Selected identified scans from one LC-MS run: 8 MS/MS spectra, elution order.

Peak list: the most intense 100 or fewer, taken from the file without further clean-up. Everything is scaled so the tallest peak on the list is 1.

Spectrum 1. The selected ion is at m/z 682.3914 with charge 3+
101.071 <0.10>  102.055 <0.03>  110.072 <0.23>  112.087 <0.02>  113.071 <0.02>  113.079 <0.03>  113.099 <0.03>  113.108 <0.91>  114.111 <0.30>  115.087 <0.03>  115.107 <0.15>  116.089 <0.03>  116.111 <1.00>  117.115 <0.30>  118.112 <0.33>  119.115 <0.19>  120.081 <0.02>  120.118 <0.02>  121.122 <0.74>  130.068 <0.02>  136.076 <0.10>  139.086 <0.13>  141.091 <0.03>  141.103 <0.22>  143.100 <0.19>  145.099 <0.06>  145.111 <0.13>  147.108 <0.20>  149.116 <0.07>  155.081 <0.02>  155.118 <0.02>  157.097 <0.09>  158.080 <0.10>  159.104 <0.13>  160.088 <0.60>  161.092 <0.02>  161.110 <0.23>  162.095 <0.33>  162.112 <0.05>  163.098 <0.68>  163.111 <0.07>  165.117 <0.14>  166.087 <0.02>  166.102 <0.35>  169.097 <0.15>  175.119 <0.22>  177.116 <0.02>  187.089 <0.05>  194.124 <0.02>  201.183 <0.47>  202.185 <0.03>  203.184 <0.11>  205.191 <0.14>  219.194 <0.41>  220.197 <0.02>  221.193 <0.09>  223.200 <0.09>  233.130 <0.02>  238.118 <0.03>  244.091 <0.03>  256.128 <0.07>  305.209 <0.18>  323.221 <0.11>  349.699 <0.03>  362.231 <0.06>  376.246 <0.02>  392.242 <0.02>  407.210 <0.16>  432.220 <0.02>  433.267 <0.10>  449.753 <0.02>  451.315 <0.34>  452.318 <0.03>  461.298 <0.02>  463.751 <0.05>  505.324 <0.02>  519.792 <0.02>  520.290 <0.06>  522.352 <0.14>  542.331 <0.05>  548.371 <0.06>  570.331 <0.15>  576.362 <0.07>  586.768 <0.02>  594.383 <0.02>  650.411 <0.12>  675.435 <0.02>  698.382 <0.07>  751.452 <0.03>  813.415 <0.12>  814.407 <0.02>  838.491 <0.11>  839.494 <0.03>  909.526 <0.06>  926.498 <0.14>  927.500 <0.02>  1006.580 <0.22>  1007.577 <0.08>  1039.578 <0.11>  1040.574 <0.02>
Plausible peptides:
* [+304.2054]-GAHQN[+0.9840]IIPASTGAAK[+304.2054] [99%]
Ions assigned:
| m/z | ion |
|---|---|
| 101.071 | Q immonium |
| 110.072 | H immonium |
| 113.108 | tag reporter |
| 114.111 | tag reporter |
| 115.107 | tag reporter |
| 116.111 | tag reporter |
| 117.115 | tag reporter |
| 118.112 | tag reporter |
| 119.115 | tag reporter |
| 120.118 | tag reporter |
| 121.122 | tag reporter |
| 238.118 | internal PAS-H2O |
| 256.128 | internal PAS |
| 305.209 | whole tag |
| 349.699 | b4²⁺ |
| 362.231 | b1 |
| 407.210 | b5²⁺ |
| 433.267 | b2 |
| 451.315 | y1 |
| 452.318 | y1+i |
| 463.751 | b6²⁺ |
| 505.324 | y2-NH3 |
| 520.290 | b7²⁺ |
| 522.352 | y2 |
| 542.331 | a3 |
| 570.331 | b3 |
| 576.362 | y3-NH3 |
| 650.411 | y4 |
| 698.382 | b4 |
| 751.452 | y5 |
| 813.415 | b5 |
| 838.491 | y6 |
| 839.494 | y6+i |
| 909.526 | y7 |
| 926.498 | b6 |
| 927.500 | b6+i |
| 1006.580 | y8 |
| 1007.577 | y8+i |
| 1039.578 | b7 |
| 1040.574 | b7+i |

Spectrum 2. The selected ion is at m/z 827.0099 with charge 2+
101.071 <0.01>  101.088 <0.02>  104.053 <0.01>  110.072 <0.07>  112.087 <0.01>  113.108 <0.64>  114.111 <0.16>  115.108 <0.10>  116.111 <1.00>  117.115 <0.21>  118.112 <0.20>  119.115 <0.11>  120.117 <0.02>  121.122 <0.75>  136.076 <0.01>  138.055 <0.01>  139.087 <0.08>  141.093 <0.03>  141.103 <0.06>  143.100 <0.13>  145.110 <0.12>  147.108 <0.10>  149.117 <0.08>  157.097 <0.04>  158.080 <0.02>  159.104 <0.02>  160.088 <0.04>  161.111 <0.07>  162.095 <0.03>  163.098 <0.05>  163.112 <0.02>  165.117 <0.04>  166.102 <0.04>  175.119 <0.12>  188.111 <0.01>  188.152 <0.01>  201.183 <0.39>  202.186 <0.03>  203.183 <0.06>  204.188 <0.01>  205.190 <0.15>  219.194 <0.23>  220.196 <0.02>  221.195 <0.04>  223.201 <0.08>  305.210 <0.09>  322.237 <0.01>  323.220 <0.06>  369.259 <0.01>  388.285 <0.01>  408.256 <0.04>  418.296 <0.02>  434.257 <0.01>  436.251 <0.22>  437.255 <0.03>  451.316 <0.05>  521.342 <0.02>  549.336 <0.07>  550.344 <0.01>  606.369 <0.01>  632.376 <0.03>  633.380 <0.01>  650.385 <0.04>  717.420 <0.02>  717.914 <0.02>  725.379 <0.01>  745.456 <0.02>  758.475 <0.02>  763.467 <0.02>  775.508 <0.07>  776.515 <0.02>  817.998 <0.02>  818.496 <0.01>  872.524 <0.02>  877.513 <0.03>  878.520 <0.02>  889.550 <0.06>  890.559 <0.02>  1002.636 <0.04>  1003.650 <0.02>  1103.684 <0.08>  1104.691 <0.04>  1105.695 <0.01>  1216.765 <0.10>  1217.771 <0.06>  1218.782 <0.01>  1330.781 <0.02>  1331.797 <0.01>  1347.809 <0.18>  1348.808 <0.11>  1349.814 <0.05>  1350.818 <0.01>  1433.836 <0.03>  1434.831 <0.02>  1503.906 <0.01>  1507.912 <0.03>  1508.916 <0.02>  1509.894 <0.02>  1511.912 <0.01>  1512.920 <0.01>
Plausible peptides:
* [+304.2054]-MLTINPAK[+304.2054]R selected as M+1 [99%]
Ions assigned:
| m/z | ion |
|---|---|
| 104.053 | M immonium |
| 112.087 | R-NH3 immonium |
| 113.108 | tag reporter |
| 114.111 | tag reporter |
| 115.108 | tag reporter |
| 116.111 | tag reporter |
| 117.115 | tag reporter |
| 118.112 | tag reporter |
| 119.115 | tag reporter |
| 120.117 | tag reporter |
| 121.122 | tag reporter |
| 175.119 | y1 |
| 305.210 | whole tag |
| 408.256 | a1 |
| 436.251 | b1 |
| 437.255 | b1+i |
| 521.342 | a2 |
| 549.336 | b2 |
| 550.344 | b2+i |
| 632.376 | b3-H2O |
| 633.380 | b3-H2O+i |
| 650.385 | b3 |
| 745.456 | b4-H2O |
| 758.475 | y4-NH3 |
| 763.467 | b4 |
| 775.508 | y4 |
| 776.515 | y4+i |
| 817.998 | precursor-NH3²⁺ |
| 818.496 | precursor-NH3²⁺+i |
| 872.524 | y5-NH3 |
| 877.513 | b5 |
| 878.520 | b5+i |
| 889.550 | y5 |
| 890.559 | y5+i |
| 1002.636 | y6 |
| 1103.684 | y7 |
| 1104.691 | y7+i |
| 1105.695 | y7+2i |
| 1216.765 | y8 |
| 1217.771 | y8+i |
| 1218.782 | y8+2i |

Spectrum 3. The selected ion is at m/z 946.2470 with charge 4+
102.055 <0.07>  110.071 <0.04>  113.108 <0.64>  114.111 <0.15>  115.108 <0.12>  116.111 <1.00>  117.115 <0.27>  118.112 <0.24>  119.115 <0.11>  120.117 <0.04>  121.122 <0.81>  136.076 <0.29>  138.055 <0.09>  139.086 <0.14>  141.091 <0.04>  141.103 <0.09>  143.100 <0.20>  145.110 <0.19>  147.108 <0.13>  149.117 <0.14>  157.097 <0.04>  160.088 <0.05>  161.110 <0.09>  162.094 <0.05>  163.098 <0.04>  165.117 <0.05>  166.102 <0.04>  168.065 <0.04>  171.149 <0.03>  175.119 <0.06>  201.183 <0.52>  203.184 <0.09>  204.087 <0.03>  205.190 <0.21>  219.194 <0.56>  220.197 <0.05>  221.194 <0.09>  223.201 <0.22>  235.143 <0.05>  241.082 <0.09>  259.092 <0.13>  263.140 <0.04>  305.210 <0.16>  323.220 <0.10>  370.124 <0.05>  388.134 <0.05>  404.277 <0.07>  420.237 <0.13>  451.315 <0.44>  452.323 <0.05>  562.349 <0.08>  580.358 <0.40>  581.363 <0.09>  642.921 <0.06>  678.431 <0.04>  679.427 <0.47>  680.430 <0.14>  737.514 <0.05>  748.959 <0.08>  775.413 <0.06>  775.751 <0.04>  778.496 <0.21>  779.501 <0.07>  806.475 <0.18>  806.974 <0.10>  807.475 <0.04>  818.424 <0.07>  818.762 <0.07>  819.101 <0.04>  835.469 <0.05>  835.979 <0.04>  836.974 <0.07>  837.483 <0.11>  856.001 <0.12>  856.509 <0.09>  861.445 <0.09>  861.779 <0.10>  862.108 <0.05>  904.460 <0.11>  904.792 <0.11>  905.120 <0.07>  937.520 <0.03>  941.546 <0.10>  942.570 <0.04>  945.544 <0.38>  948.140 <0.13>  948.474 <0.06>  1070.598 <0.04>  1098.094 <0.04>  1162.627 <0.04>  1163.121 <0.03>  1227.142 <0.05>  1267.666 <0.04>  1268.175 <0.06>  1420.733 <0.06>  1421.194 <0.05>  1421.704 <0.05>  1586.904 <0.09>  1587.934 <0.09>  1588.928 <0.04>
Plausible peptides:
* [+304.2054]-DK[+304.2054]K[+304.2054]PDDVPEEEEEEEEYVVEK[+304.2054] selected as M+1 [99%]
Ions assigned:
| m/z | ion |
|---|---|
| 102.055 | E immonium |
| 113.108 | tag reporter |
| 114.111 | tag reporter |
| 115.108 | tag reporter |
| 116.111 | tag reporter |
| 117.115 | tag reporter |
| 118.112 | tag reporter |
| 119.115 | tag reporter |
| 120.117 | tag reporter |
| 121.122 | tag reporter |
| 136.076 | Y immonium |
| 305.210 | whole tag |
| 370.124 | internal EEE-H2O |
| 388.134 | internal EEE |
| 420.237 | b1 |
| 451.315 | y1 |
| 452.323 | y1+i |
| 562.349 | y2-H2O |
| 580.358 | y2 |
| 581.363 | y2+i |
| 642.921 | b3²⁺ |
| 679.427 | y3 |
| 680.430 | y3+i |
| 748.959 | b5²⁺ |
| 775.413 | b12³⁺ |
| 775.751 | b12³⁺+i |
| 778.496 | y4 |
| 779.501 | y4+i |
| 806.475 | b6²⁺ |
| 806.974 | b6²⁺+i |
| 807.475 | b6²⁺+2i |
| 818.424 | b13³⁺ |
| 818.762 | b13³⁺+i |
| 819.101 | b13³⁺+2i |
| 856.001 | b7²⁺ |
| 856.509 | b7²⁺+i |
| 861.445 | b14³⁺ |
| 861.779 | b14³⁺+i |
| 862.108 | b14³⁺+2i |
| 904.460 | b15³⁺ |
| 904.792 | b15³⁺+i |
| 905.120 | b15³⁺+2i |
| 941.546 | y5 |
| 1070.598 | y6 |
| 1098.094 | b11²⁺ |
| 1162.627 | b12²⁺ |
| 1163.121 | b12²⁺+i |
| 1227.142 | b13²⁺ |

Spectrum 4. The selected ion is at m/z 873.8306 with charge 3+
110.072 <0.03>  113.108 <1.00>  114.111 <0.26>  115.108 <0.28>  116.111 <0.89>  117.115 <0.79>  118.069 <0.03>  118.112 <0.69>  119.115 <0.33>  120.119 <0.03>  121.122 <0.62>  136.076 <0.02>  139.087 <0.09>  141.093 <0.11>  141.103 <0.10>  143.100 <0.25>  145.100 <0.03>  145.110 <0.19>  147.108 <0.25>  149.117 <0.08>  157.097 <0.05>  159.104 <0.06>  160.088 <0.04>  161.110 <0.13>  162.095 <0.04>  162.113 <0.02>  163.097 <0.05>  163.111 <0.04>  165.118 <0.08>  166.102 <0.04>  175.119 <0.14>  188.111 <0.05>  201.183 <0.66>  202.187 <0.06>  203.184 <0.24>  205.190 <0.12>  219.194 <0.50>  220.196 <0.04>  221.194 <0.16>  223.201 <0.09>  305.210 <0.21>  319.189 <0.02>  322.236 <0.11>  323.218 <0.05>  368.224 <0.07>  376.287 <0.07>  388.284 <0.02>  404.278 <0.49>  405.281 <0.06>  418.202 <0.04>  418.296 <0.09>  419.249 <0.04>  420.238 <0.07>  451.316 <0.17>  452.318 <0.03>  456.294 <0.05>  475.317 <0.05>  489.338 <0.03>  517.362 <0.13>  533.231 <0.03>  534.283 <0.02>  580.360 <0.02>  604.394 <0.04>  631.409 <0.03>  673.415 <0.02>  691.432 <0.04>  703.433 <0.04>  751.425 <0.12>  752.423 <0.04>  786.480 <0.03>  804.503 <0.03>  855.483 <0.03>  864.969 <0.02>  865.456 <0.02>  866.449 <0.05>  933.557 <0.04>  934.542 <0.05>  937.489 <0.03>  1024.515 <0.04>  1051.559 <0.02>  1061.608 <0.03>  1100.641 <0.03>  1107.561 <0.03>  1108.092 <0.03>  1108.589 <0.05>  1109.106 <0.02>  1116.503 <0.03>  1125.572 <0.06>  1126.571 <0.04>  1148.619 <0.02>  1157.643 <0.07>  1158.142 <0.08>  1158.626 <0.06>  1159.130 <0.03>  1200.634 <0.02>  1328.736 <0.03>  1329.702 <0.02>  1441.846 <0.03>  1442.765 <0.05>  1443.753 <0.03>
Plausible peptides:
* [+304.2054]-VISSIEQK[+304.2054]TSADGNEK[+304.2054] selected as M+1 [99%]
Ions assigned:
| m/z | ion |
|---|---|
| 113.108 | tag reporter |
| 114.111 | tag reporter |
| 115.108 | tag reporter |
| 116.111 | tag reporter |
| 117.115 | tag reporter |
| 118.112 | tag reporter |
| 119.115 | tag reporter |
| 120.119 | tag reporter |
| 121.122 | tag reporter |
| 305.210 | whole tag |
| 376.287 | a1 |
| 404.278 | b1 |
| 405.281 | b1+i |
| 451.316 | y1 |
| 452.318 | y1+i |
| 517.362 | b2 |
| 580.360 | y2 |
| 604.394 | b3 |
| 673.415 | b4-H2O |
| 691.432 | b4 |
| 751.425 | y4 |
| 752.423 | y4+i |
| 804.503 | b5 |
| 866.449 | y5 |
| 933.557 | b6 |
| 934.542 | b12²⁺ |
| 937.489 | y6 |
| 1024.515 | y7 |
| 1051.559 | y14²⁺ |
| 1061.608 | b7 |
| 1107.561 | y8-H2O |
| 1108.092 | y15²⁺ |
| 1108.589 | y15²⁺+i |
| 1125.572 | y8 |
| 1126.571 | y8+i |

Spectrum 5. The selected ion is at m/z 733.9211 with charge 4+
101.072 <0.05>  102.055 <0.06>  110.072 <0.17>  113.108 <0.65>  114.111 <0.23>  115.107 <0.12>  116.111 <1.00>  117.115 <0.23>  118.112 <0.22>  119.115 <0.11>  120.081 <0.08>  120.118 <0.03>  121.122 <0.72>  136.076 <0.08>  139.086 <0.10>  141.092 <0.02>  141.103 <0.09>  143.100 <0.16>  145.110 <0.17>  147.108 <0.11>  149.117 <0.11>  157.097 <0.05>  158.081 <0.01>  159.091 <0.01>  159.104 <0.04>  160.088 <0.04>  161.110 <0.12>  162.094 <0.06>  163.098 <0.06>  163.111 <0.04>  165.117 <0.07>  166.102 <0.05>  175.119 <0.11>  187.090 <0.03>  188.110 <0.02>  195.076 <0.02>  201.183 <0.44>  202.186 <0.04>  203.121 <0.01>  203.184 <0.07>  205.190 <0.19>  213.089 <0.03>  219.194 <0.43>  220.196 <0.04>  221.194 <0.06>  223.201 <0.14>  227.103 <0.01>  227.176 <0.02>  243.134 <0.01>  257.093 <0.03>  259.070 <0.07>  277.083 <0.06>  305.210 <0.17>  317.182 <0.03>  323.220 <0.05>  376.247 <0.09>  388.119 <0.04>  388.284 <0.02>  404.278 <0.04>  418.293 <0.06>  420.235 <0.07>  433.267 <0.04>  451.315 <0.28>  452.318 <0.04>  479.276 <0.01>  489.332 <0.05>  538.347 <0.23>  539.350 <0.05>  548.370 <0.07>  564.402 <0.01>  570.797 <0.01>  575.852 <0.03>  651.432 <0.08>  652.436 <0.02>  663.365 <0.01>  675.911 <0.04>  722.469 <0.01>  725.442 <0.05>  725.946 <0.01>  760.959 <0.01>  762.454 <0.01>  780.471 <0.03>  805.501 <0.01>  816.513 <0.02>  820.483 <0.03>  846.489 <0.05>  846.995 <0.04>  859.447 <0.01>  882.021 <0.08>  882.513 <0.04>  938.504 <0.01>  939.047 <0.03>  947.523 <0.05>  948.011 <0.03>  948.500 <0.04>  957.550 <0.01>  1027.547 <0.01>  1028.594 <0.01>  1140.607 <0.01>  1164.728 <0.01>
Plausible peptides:
* [+304.2054]-AIK[+304.2054]NDSIVAGGGAIEM[+15.9949]ELSK[+304.2054] selected as M+1 [99%]
Ions assigned:
| m/z | ion |
|---|---|
| 102.055 | E immonium |
| 113.108 | tag reporter |
| 114.111 | tag reporter |
| 115.107 | tag reporter |
| 116.111 | tag reporter |
| 117.115 | tag reporter |
| 118.112 | tag reporter |
| 119.115 | tag reporter |
| 120.118 | tag reporter |
| 121.122 | tag reporter |
| 305.210 | whole tag |
| 376.247 | b1 |
| 451.315 | y1 |
| 452.318 | y1+i |
| 489.332 | b2 |
| 538.347 | y2 |
| 539.350 | y2+i |
| 575.852 | b5²⁺ |
| 651.432 | y3 |
| 652.436 | y3+i |
| 675.911 | b7²⁺ |
| 725.442 | b8²⁺ |
| 725.946 | b8²⁺+i |
| 760.959 | b9²⁺ |
| 762.454 | y4-H2O |
| 780.471 | y4 |
| 846.489 | b12²⁺ |
| 846.995 | b12²⁺+i |
| 882.021 | b13²⁺ |

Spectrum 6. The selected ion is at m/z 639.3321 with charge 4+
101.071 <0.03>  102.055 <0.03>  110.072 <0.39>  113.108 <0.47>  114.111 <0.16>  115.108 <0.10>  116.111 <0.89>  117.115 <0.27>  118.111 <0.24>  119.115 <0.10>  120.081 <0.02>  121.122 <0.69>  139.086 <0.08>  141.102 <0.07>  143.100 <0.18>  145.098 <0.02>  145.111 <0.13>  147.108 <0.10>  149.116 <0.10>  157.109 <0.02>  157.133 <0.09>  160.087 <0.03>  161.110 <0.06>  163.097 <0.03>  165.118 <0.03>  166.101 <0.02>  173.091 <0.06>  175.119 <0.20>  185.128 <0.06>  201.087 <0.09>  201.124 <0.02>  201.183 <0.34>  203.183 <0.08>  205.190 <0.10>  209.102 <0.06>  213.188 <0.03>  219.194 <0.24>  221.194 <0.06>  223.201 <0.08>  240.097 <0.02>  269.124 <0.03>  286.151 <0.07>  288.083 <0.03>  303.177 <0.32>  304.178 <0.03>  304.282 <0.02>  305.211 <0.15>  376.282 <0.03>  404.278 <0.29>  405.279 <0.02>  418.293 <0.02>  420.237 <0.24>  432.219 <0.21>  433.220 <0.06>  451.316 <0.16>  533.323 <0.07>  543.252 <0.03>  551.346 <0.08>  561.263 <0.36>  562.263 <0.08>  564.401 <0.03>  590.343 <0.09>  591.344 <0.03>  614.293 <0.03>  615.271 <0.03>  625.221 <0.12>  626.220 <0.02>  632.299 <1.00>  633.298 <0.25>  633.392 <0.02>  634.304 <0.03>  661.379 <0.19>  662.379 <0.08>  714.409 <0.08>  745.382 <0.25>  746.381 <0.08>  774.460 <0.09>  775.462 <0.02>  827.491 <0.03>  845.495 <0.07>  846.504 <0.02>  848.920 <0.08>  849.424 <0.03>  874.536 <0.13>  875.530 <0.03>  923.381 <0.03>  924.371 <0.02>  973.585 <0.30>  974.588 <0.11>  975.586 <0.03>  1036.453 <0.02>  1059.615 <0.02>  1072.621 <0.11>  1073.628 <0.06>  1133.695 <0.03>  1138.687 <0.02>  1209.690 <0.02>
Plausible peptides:
* [+304.2054]-DLGAIAQVHAEN[+0.9840]GDIIAEEQR [90%]
Ions assigned:
| m/z | ion |
|---|---|
| 101.071 | Q immonium |
| 102.055 | E immonium |
| 110.072 | H immonium |
| 113.108 | tag reporter |
| 114.111 | tag reporter |
| 115.108 | tag reporter |
| 116.111 | tag reporter |
| 117.115 | tag reporter |
| 118.111 | tag reporter |
| 119.115 | tag reporter |
| 121.122 | tag reporter |
| 157.109 | y1-H2O |
| 157.133 | internal AI-CO |
| 173.091 | internal AE-CO |
| 175.119 | y1 |
| 185.128 | internal AI |
| 201.087 | internal AE |
| 209.102 | internal HA |
| 286.151 | y2-NH3 |
| 288.083 | internal N[+0.9840]GD |
| 303.177 | y2 |
| 304.178 | y2+i |
| 305.211 | whole tag |
| 420.237 | b1 |
| 432.219 | y3 |
| 433.220 | y3+i |
| 533.323 | b2 |
| 543.252 | y4-H2O |
| 561.263 | y4 |
| 562.263 | y4+i |
| 590.343 | b3 |
| 591.344 | b3+i |
| 614.293 | y5-H2O |
| 615.271 | y5-NH3 |
| 632.299 | y5 |
| 633.298 | y5+i |
| 634.304 | y5+2i |
| 661.379 | b4 |
| 662.379 | b4+i |
| 745.382 | y6 |
| 746.381 | y6+i |
| 774.460 | b5 |
| 775.462 | b5+i |
| 827.491 | b6-H2O |
| 845.495 | b6 |
| 846.504 | b6+i |
| 848.920 | b14²⁺ |
| 849.424 | b14²⁺+i |
| 1072.621 | b8 |
| 1073.628 | b8+i |
| 1209.690 | b9 |

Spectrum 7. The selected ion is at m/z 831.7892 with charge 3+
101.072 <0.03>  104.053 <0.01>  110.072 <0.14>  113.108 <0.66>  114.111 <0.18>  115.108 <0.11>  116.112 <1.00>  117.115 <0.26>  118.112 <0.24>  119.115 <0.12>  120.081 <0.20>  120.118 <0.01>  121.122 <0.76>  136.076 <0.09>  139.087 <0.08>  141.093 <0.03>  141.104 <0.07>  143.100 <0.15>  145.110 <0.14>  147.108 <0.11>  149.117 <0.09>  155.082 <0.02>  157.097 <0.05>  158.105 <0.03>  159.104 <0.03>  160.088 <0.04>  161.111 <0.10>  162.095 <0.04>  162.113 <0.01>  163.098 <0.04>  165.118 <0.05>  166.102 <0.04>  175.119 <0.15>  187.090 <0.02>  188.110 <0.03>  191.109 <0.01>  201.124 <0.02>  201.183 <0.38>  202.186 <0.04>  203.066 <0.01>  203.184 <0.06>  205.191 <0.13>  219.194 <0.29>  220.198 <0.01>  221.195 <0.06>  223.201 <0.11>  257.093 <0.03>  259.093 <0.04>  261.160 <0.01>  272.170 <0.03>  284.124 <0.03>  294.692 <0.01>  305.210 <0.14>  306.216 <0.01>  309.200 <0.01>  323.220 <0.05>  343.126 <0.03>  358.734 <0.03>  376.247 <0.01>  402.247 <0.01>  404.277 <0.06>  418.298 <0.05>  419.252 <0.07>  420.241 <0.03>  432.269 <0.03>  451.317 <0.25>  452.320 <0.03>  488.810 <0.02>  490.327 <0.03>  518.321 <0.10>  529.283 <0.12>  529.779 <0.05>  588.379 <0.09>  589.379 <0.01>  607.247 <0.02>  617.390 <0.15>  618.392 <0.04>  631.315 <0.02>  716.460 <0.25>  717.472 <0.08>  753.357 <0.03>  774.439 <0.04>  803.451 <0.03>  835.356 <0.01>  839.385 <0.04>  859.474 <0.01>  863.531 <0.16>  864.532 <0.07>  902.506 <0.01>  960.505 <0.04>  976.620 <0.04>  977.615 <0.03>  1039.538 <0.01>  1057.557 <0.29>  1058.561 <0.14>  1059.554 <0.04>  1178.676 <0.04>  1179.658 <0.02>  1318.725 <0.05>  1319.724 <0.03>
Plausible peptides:
* [+304.2054]-NVVVFLSDASVPGEGEHK[+304.2054] selected as M+1 [99%]
Ions assigned:
| m/z | ion |
|---|---|
| 110.072 | H immonium |
| 113.108 | tag reporter |
| 114.111 | tag reporter |
| 115.108 | tag reporter |
| 116.112 | tag reporter |
| 117.115 | tag reporter |
| 118.112 | tag reporter |
| 119.115 | tag reporter |
| 120.118 | tag reporter |
| 121.122 | tag reporter |
| 284.124 | internal PGE |
| 294.692 | y2²⁺ |
| 305.210 | whole tag |
| 306.216 | whole tag+i |
| 419.252 | b1 |
| 451.317 | y1 |
| 452.320 | y1+i |
| 490.327 | a2 |
| 518.321 | b2 |
| 529.283 | y7²⁺ |
| 588.379 | y2 |
| 589.379 | y2+i |
| 607.247 | internal PGEGEH |
| 617.390 | b3 |
| 618.392 | b3+i |
| 716.460 | b4 |
| 774.439 | y4 |
| 863.531 | b5 |
| 864.532 | b5+i |
| 960.505 | y6 |
| 976.620 | b6 |
| 977.615 | b6+i |
| 1039.538 | y7-H2O |
| 1057.557 | y7 |
| 1058.561 | y7+i |
| 1178.676 | b8 |
| 1318.725 | b10-H2O |
| 1319.724 | b10-H2O+i |

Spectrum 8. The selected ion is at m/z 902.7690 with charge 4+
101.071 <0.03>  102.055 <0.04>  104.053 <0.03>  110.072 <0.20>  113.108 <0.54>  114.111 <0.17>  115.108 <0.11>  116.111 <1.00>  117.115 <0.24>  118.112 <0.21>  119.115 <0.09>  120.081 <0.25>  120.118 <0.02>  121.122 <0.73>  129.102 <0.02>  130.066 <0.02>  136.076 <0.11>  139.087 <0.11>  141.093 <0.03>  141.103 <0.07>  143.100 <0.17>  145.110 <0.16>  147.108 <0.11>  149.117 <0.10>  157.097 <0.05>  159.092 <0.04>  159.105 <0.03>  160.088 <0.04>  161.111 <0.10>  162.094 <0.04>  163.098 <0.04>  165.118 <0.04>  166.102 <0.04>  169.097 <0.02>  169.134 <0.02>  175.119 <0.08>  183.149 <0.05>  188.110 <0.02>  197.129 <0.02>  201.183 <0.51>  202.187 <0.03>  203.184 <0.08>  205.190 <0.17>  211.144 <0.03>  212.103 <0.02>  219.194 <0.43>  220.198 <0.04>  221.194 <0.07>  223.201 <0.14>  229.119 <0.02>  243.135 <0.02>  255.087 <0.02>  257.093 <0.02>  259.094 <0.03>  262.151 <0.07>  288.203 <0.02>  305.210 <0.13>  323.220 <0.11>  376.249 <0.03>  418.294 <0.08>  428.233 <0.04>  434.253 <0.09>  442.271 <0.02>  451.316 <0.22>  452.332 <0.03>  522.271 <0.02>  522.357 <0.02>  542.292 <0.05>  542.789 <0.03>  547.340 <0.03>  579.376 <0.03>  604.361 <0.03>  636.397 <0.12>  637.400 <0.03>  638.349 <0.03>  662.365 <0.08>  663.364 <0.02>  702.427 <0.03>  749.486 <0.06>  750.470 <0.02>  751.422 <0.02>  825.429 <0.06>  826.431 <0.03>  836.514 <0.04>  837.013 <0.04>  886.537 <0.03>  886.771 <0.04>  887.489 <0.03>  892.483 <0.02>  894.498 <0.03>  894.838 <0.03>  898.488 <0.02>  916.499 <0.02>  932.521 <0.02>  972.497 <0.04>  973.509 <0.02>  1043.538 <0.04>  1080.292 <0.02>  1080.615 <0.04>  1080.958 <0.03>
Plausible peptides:
* [+304.2054]-ELDYFAM[+15.9949]ALEK[+304.2054]PQRPFLAILGGAK[+304.2054] selected as M+1 [99%]
Ions assigned:
| m/z | ion |
|---|---|
| 101.071 | Q immonium |
| 102.055 | E immonium |
| 104.053 | M immonium |
| 113.108 | tag reporter |
| 114.111 | tag reporter |
| 115.108 | tag reporter |
| 116.111 | tag reporter |
| 117.115 | tag reporter |
| 118.112 | tag reporter |
| 119.115 | tag reporter |
| 120.118 | tag reporter |
| 121.122 | tag reporter |
| 136.076 | Y immonium |
| 305.210 | whole tag |
| 434.253 | b1 |
| 451.316 | y1 |
| 522.357 | y2 |
| 547.340 | b2 |
| 579.376 | y3 |
| 636.397 | y4 |
| 637.400 | y4+i |
| 662.365 | b3 |
| 663.364 | b3+i |
| 749.486 | y5 |
| 825.429 | b4 |
| 826.431 | b4+i |
| 836.514 | y13²⁺ |
| 837.013 | y13²⁺+i |
| 972.497 | b5 |
| 973.509 | b5+i |
| 1043.538 | b6 |

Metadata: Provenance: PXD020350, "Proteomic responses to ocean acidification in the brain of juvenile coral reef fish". Sample origin: Acanthochromis polyacanthus. Whole brain proteins from AllPrep flow-through, acetone precipitated, urea lysis, trypsin digestion, Sep-Pak desalting, iTRAQ 8-plex labelling of pooled samples, SCX fractionation into 15 fractions, nanoLC-MS/MS on Q Exactive HF, positive mode, top-10 HCD, three technical replicates. Recorded for this sample: material: whole brain; time: juvenile, 5 weeks old; extract: protein, tryptic peptides, SCX fractionated; mixed channels: control and elevated CO2 (short-term, long-term, inter-generational) for sensitive and tolerant parental phenotypes. Proteolysis was carried out with trypsin. Acquisition was done on Q Exactive HF.